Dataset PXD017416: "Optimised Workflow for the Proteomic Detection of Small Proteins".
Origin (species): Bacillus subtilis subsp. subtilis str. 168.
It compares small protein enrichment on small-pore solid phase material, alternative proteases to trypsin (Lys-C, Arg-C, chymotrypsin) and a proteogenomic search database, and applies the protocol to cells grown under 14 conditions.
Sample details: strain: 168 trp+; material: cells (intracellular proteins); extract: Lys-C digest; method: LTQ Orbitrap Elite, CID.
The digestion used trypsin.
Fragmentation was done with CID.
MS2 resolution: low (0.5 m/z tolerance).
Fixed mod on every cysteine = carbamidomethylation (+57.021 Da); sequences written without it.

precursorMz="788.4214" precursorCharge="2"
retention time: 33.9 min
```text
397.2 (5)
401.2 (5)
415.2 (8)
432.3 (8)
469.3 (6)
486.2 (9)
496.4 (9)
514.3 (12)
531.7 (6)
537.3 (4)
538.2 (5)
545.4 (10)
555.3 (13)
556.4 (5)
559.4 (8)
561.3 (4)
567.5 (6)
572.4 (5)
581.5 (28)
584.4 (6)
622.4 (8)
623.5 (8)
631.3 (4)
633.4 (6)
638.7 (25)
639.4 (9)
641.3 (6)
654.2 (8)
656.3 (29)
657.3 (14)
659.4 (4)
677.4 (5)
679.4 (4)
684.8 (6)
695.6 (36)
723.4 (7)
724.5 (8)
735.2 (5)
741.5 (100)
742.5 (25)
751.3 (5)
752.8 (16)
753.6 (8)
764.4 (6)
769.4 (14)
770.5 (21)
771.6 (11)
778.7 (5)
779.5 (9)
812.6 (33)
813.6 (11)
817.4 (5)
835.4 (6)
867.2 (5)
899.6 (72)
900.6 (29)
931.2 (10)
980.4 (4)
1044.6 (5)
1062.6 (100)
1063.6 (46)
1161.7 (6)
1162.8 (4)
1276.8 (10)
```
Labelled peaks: 432.3 (y3 +REK), 545.4 (y4 +L), 741.5 (y6 +PV), 812.6 (y7 +A), 899.6 (y8 +S), 1062.6 (y9 +Y), 1161.7 (y10 +V), 581.5 (y10++), 1276.8 (y11 +D), 695.6 (y12++ +I), 415.2 (b4), 514.3 (b5 +V), 677.4 (b6 +Y), 764.4 (b7 +S), 835.4 (b8 +A), 724.5 (y6-NH3), 1044.6 (y9-H2O), 397.2 (b4-H2O), 496.4 (b5-H2O), 659.4 (b6-H2O), 817.4 (b8-H2O), 486.2 (a5), 779.5 (p-H2O++), 742.5 (y6 isotope), 813.6 (y7 isotope), 900.6 (y8 isotope), 1063.6 (y9 isotope), 1162.8 (y10 isotope)
Possible sequences:
- GEIDVYSAPVLREK	99%
Formula: C70H114N18O23
Monoisotopic mass: 1574.8304 Da
Mass error: -1.4 ppm
Protein match: Anti-sigma-B factor antagonist (rsbV, P17903)
Location: 20-33
Taxon: Bacillus subtilis
Observed mass: 1574.828 Da
Termini: one end was not made by the enzyme